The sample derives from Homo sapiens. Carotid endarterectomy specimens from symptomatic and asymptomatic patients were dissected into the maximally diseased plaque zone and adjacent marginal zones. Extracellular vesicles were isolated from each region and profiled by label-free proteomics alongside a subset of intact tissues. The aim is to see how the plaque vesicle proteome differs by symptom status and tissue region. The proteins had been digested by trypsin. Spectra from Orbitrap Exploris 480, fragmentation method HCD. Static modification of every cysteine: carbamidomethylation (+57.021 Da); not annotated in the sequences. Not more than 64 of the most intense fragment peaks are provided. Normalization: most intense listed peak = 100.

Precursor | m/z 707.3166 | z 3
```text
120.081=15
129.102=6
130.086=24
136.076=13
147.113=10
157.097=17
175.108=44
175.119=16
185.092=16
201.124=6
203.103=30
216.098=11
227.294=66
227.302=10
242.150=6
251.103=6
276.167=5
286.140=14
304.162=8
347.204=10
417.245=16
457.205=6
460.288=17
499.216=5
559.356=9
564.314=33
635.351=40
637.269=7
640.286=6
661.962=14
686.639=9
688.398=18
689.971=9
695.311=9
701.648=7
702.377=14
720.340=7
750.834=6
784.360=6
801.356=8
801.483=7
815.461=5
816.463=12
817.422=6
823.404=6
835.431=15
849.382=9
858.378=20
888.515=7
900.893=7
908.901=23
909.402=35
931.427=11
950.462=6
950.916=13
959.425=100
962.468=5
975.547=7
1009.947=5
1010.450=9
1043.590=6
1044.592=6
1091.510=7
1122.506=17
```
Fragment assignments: 120.081 imm(F), 175.108 a2, 175.119 y1, 185.092 b2-H2O, 203.103 b2, 216.098 internal-TN, 286.140 b3-H2O, 304.162 y2, 417.245 y3, 564.314 y4, 635.351 y5, 637.269 y11 2+, 701.648 precursor-NH3 3+, 750.834 y13 2+, 801.356 y14 2+, 817.422 y7-H2O, 835.431 y7, 858.378 y15 2+, 908.901 y16 2+, 909.402 y16 2+ M+1, 950.462 y8, 950.916 y17-NH3 2+, 959.425 y17 2+, 1009.947 y18 2+, 1010.450 y18 2+ M+1, 1122.506 y10
Top candidate: TTTTNTQVEGDDEAAFLER plus a sodium ion in place of a proton (+21.982 Da), site not determined, good
Protein: Caldesmon (CALD1, Q05682)
Residues: 81-99
Protein's organism: Homo sapiens